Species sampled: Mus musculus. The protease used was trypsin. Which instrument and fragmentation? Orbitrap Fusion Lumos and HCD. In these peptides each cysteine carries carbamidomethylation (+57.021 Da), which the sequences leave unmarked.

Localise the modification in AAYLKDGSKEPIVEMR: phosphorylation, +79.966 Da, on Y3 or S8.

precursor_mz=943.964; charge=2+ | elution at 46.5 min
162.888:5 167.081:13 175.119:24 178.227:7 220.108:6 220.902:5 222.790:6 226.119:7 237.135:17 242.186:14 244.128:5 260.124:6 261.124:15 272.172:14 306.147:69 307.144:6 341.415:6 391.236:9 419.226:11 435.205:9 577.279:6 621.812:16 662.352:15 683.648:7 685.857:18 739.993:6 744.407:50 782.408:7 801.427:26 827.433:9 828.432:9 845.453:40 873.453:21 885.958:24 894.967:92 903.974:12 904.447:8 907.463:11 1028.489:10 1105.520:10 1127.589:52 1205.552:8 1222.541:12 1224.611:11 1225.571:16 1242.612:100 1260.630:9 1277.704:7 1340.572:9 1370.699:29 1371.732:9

site: S8 | peptide: AAYLKDGS(+79.97)KEPIVEMR. Checked against b3 at 306.147, b6 at 662.352 and y10 at 1225.571: S8 fits, no fit for Y3.

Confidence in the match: confident
Annotation: 175.119 y1 +R, 435.205 y3 +EM, 744.407 y6 +PIV, 873.453 y7 +E, 1225.571 y10 +GS(+79.97)K, 1340.572 y11 +D, 306.147 b3 +AAY, 419.226 b4 +L, 662.352 b6 +KD, 1127.589 y10-H3PO4, 1242.612 y11-H3PO4, 621.812 y11-H3PO4 2+, 1370.699 y12-H3PO4, 685.857 y12-H3PO4 2+, 1222.541 b11-H2O, 391.236 a4, 894.967 prec-H3PO4 2+, 242.186 int LK, 244.128 int KD